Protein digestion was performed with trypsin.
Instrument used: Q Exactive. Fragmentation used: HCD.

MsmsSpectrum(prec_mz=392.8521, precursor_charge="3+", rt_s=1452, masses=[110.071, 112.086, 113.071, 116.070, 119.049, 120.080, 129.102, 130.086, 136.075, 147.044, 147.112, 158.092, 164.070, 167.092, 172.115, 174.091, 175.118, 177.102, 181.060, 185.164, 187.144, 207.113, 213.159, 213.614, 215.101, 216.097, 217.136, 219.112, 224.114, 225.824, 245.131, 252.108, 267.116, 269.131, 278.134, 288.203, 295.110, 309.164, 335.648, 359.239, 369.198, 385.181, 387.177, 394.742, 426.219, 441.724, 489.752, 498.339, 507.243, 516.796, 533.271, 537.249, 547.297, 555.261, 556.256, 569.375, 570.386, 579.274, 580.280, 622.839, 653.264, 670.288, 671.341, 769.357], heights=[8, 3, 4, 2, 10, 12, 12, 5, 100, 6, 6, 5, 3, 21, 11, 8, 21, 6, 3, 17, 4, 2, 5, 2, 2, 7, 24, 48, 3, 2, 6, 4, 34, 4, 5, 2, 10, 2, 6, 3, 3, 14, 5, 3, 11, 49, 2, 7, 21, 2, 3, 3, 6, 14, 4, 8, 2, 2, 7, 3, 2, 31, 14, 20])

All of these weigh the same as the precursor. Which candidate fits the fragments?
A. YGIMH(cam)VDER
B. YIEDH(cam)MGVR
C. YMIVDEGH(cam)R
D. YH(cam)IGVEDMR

Answer: C

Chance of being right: 0.90
What each peak is:
  136.08 Imm-Y
  441.72 y7++
  267.12 a2
  670.29 y5
  217.14 int(MI-CO)
  507.24 y8++
  175.12 y1
  769.36 y6
  185.16 int(IV-CO)
  385.18 y6++
  555.26 y4
  426.22 y3
  295.11 b2
  110.07 Imm-H
  245.13 int(MI)
  335.65 y5++
  387.18 prec-NH3+++
  278.13 y4++
  213.16 int(IV)
  158.09 y1-NH3
  269.13 y4-H2O++
  252.11 int(GH(cam))
  112.09 Imm-R-NH3
  369.20 y2
  224.11 int(GH(cam)-CO)
  537.25 y4-H2O
  653.26 y5-NH3
  215.10 int(VD)
  213.61 y3++